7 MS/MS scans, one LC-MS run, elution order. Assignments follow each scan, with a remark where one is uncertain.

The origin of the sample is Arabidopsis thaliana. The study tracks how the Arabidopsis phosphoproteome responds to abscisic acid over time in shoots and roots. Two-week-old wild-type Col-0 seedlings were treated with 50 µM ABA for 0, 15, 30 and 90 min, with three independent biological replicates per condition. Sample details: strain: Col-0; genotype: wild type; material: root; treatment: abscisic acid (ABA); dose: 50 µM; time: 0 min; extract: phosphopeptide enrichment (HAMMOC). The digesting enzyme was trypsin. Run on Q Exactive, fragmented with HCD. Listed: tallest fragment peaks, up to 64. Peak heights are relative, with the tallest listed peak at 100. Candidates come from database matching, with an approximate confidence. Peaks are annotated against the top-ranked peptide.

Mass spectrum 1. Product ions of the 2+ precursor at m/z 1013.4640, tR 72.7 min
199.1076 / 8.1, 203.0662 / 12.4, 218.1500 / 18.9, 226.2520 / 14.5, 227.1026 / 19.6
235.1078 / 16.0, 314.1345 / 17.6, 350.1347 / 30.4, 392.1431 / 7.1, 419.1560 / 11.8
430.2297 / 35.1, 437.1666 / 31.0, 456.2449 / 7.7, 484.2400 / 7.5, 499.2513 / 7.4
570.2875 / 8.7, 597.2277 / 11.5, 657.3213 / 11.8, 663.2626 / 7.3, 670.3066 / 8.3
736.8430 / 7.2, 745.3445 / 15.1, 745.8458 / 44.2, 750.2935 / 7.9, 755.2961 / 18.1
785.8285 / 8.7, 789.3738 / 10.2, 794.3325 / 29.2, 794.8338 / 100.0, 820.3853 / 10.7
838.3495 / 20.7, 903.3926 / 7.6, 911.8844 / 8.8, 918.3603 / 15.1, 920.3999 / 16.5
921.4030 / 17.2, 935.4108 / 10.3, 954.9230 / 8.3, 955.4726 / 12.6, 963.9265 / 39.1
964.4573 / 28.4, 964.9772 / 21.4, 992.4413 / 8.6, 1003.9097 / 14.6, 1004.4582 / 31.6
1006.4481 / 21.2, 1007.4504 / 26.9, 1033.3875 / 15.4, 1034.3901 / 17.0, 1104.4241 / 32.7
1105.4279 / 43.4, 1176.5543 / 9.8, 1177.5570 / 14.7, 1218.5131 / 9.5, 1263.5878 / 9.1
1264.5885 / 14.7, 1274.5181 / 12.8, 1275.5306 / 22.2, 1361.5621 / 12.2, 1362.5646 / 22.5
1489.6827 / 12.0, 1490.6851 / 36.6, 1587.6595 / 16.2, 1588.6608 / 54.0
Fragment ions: y13^2 (785.8285), b4 (456.2449), y13-H3PO4^2 (736.8430), precursor-H3PO4^2 (964.4573), precursor-H2O^2 (1004.4582)
Assignment: ENLVES(ph)PLHVSYSENTK (0.20); else ENLVESPLHVS(ph)YSENTK (0.20); else ENLVESPLHVSYSENT(ph)K (0.05); else ENLVESPLHVSYS(ph)ENTK (0.05)
The peaks do not settle the modification site.

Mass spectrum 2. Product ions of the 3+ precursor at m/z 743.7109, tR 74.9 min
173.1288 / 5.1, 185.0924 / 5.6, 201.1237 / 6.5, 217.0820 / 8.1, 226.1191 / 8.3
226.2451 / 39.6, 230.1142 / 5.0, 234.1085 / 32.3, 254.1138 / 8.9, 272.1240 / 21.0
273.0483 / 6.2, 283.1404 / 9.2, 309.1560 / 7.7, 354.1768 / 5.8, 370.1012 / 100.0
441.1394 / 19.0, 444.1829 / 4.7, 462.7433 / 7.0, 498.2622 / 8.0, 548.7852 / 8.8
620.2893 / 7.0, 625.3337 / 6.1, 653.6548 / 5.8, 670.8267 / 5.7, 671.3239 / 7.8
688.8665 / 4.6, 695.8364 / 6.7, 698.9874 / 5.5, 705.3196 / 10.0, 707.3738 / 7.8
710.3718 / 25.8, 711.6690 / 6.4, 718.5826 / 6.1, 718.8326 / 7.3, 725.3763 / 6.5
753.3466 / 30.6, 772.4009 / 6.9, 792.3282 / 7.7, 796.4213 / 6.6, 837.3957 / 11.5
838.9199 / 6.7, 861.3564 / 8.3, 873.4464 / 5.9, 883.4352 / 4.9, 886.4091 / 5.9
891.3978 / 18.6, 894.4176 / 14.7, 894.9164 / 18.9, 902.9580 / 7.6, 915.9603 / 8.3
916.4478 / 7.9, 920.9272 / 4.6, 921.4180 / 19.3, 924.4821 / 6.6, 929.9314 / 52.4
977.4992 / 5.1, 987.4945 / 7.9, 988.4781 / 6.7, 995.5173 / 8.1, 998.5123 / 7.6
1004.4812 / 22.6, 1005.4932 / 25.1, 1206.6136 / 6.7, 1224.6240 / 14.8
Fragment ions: y2 (234.1085), y10 (1005.4932), b8 (796.4213), b9 (924.4821), b9^2 (462.7433), b10 (995.5173), b10^2 (498.2622), b11^2 (548.7852), b12 (1224.6240), b20^2 (998.5123), y2-NH3 (217.0820), y10-H2O (987.4945), y10-NH3 (988.4781), b7-H2O (707.3738), b10-H2O (977.4992), b12-H2O (1206.6136), a2 (201.1237), internal PGA (226.1191), internal GAT (230.1142), internal AAE-H2O (254.1138), internal AAE (272.1240), internal QPG (283.1404), internal QPGA (354.1768)
Assignment: EVKPAAEAQATQPGATIANFTN (0.90)
Modified residues: none | Calculated mass: 2228.1073 Da | Backbone bonds with an ion: 6 of 21

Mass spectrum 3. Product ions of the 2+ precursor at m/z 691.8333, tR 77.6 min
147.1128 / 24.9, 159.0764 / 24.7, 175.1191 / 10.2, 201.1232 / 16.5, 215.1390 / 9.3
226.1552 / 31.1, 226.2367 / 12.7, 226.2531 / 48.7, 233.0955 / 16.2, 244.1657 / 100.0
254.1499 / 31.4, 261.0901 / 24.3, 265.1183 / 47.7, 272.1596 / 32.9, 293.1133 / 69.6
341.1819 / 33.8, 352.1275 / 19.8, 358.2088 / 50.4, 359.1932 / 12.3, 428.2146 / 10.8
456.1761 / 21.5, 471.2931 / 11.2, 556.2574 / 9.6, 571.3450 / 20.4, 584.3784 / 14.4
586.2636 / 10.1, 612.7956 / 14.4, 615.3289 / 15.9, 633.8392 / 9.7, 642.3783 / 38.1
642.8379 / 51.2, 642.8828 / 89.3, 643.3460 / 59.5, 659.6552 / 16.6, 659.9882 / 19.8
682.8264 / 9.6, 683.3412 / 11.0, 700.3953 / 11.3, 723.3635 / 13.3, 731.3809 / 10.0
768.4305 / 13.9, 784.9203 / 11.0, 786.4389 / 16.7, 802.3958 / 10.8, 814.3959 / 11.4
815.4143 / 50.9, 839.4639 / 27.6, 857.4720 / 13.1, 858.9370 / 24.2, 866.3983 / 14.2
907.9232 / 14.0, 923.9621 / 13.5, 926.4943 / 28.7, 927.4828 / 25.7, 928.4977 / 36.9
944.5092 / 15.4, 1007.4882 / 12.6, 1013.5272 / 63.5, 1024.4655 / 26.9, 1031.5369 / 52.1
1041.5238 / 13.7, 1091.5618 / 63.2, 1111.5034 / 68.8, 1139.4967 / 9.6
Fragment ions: y1 (147.1128), y2 (244.1657), y3 (358.2088), y4 (471.2931), y5 (584.3784), y7 (866.3983), y9 (1024.4655), y10 (1111.5034), y10^2 (556.2574), y11^2 (612.7956), b2 (159.0764), b3 (272.1596), b4 (359.1932), b11 (1139.4967), y2-H2O (226.1552), y7-H3PO4 (768.4305), y8-H3PO4 (839.4639), y9-H3PO4 (926.4943), y10-H3PO4 (1013.5272), b3-H2O (254.1499), b4-H2O (341.1819), b5-H2O (428.2146), b9-H3PO4 (814.3959), b10-H3PO4 (927.4828), b11-H3PO4 (1041.5238), precursor-H3PO4^2 (642.8379), precursor-H2O^2 (682.8264), internal IS (201.1232)
Assignment: TGISSAS(ph)DLLNPK (0.75); else TGISS(ph)ASDLLNPK (0.20)
The peaks do not settle the modification site.

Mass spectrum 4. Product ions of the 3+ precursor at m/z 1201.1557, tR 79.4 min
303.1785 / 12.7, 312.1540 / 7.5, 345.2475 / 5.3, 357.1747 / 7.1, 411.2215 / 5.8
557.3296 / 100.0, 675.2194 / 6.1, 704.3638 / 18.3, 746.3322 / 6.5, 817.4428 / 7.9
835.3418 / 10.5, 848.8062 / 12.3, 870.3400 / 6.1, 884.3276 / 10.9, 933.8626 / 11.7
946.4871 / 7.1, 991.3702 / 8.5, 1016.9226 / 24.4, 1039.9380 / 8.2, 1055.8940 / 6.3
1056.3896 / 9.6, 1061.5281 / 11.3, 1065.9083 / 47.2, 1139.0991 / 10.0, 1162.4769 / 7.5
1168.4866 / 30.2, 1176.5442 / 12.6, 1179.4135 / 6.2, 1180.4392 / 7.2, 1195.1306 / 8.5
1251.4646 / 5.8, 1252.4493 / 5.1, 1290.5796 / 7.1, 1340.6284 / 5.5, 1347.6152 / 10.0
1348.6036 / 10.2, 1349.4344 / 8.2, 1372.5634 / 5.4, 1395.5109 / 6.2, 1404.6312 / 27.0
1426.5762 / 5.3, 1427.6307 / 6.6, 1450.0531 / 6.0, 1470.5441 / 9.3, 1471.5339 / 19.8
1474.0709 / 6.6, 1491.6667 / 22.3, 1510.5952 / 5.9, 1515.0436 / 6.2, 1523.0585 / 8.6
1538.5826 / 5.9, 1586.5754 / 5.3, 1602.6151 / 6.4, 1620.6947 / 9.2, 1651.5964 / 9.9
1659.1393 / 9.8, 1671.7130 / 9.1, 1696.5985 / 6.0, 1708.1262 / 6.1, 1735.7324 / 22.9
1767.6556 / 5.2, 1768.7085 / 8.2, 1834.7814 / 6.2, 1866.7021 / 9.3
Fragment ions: y3 (345.2475), y5 (557.3296), y6 (704.3638), y7 (817.4428), y8 (946.4871), y9 (1061.5281), y10 (1176.5442), y11 (1290.5796), y12 (1347.6152), y13 (1404.6312), y14 (1491.6667), y14^2 (746.3322), y15 (1620.6947), y16 (1735.7324), y17 (1834.7814), y22^2 (1168.4866), b4 (357.1747), b13 (1395.5109), b16 (1696.5985), b16^2 (848.8062), b17 (1767.6556), b17^2 (884.3276), b18 (1866.7021), b18^2 (933.8626), b19^2 (991.3702), b20^2 (1055.8940), b29^2 (1523.0585), y13-CH4SO (1340.6284), b14-H3PO4 (1426.5762), b17-H3PO4^2 (835.3418), b18-H3PO4 (1768.7085), b29-H3PO4^2 (1474.0709), precursor-H2O^3 (1195.1306), internal PDV (312.1540), internal PDVV (411.2215), b20^2 13C (1056.3896)
Assignment: ALGDQGGS(ph)FSHEEEGDAVDESGGNDDELM(ox)PDVVK (0.55); else ALGDQGGSFS(ph)HEEEGDAVDESGGNDDELM(ox)PDVVK (0.45)
The peaks do not settle the modification site.

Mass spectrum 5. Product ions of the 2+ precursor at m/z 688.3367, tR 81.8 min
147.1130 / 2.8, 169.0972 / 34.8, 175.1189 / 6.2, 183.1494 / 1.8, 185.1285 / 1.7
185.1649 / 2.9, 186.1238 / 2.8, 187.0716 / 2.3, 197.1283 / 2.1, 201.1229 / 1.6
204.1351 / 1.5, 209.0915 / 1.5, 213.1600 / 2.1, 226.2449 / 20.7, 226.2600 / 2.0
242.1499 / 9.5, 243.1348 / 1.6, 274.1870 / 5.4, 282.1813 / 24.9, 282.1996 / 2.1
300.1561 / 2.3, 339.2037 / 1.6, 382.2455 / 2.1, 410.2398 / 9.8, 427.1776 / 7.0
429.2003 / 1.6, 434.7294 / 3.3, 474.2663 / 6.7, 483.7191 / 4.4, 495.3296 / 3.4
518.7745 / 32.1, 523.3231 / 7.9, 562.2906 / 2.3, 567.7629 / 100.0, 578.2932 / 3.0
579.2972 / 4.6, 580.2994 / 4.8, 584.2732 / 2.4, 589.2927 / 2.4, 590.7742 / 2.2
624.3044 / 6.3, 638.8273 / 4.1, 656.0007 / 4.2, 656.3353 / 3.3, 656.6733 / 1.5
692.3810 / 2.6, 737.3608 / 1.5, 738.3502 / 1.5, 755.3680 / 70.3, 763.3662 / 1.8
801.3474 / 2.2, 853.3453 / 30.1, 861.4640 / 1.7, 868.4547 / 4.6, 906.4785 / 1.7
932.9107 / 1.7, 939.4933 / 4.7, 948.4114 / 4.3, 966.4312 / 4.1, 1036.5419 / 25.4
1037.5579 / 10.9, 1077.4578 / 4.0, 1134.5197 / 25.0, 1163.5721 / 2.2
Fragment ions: y1 (175.1189), y2 (274.1870), y4 (474.2663), y5 (589.2927), y7 (853.3453), y7^2 (427.1776), y8 (966.4312), y8^2 (483.7191), y10 (1134.5197), y10^2 (567.7629), y11^2 (624.3044), b3 (242.1499), b4 (339.2037), b5 (410.2398), b6 (523.3231), y7-H3PO4 (755.3680), y8-H3PO4 (868.4547), y8-H2O (948.4114), y8-H3PO4^2 (434.7294), y9-H3PO4 (939.4933), y10-H3PO4 (1036.5419), y10-H3PO4^2 (518.7745), a5 (382.2455), a6 (495.3296), internal PA (169.0972), internal AI (185.1285), internal DA (187.0716), internal AIP (282.1813), internal AEV (300.1561)
Assignment: GAIPALPS(ph)DAEVR (0.99)
Modified residues: phosphorylation on S8 | Calculated mass: 1374.6544 Da | Backbone bonds with an ion: 9 of 12 | Protein's organism: Arabidopsis thaliana

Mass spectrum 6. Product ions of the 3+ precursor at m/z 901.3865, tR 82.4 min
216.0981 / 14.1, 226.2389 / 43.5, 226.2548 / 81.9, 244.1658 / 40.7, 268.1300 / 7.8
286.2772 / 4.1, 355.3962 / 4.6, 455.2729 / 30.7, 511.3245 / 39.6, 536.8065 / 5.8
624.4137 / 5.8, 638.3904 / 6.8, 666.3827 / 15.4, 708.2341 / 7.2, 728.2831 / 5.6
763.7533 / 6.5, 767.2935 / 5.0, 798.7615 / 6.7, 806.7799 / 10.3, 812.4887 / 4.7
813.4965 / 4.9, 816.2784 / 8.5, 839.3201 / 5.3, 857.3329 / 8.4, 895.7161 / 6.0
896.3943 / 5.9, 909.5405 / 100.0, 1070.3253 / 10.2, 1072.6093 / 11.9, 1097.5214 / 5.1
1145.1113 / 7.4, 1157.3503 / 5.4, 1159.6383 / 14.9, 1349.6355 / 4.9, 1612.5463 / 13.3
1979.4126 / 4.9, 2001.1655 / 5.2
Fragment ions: y2 (244.1658), y5 (511.3245), y6 (624.4137), y8 (812.4887), y9 (909.5405), y9^2 (455.2729), y10 (1072.6093), y10^2 (536.8065), y11 (1159.6383), b11 (1070.3253), b9-H3PO4 (728.2831), b10-H3PO4 (857.3329), b17-H2O (1612.5463), precursor-NH3^3 (895.7161), internal SQ (216.0981), y8 13C (813.4965)
Assignment: TAGDGADS(ph)AEDSGNSQSYPSTLPGIPK (0.40); else T(ph)AGDGADSAEDSGNSQSYPSTLPGIPK (0.30); else TAGDGADSAEDSGNS(ph)QSYPSTLPGIPK (0.10); else TAGDGADSAEDS(ph)GNSQSYPSTLPGIPK (0.10)
The peaks do not settle the modification site.

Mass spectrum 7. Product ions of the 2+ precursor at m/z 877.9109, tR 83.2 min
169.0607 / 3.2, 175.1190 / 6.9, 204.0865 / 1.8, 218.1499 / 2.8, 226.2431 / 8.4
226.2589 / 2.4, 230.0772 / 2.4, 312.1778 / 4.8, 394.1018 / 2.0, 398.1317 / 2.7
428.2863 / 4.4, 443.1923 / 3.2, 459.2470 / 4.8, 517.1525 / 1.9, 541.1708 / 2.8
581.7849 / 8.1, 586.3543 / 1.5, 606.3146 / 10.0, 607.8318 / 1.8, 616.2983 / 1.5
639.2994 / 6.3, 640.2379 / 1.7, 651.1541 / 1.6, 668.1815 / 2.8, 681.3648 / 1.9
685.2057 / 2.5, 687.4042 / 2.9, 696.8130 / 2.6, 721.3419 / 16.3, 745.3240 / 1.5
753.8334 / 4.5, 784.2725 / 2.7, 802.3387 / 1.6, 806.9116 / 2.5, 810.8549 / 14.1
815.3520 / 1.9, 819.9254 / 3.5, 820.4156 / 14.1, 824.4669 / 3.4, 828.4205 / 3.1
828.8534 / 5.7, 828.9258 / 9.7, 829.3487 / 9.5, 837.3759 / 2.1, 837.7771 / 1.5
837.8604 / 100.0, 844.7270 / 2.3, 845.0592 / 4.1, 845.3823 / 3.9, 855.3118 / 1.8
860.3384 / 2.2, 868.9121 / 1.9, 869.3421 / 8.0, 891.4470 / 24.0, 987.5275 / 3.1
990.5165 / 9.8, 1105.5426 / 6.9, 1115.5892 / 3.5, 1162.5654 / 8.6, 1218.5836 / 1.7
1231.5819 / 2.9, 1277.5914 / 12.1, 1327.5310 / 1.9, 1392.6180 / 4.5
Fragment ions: y2 (218.1499), y4 (428.2863), y6 (586.3543), y7 (687.4042), y8 (824.4669), y9 (987.5275), y10 (1115.5892), y11^2 (607.8318), y12^2 (681.3648), b3 (394.1018), b4 (541.1708), b5 (640.2379), b11 (1327.5310), b4-H3PO4 (443.1923), precursor-H3PO4^2 (828.9258), precursor-H2O^2 (868.9121)
Assignment: (pyro)-QTT(ph)FVQYHTSAPLAK (0.50); else (pyro)-QT(ph)TFVQYHTSAPLAK (0.40)
The peaks do not settle the modification site.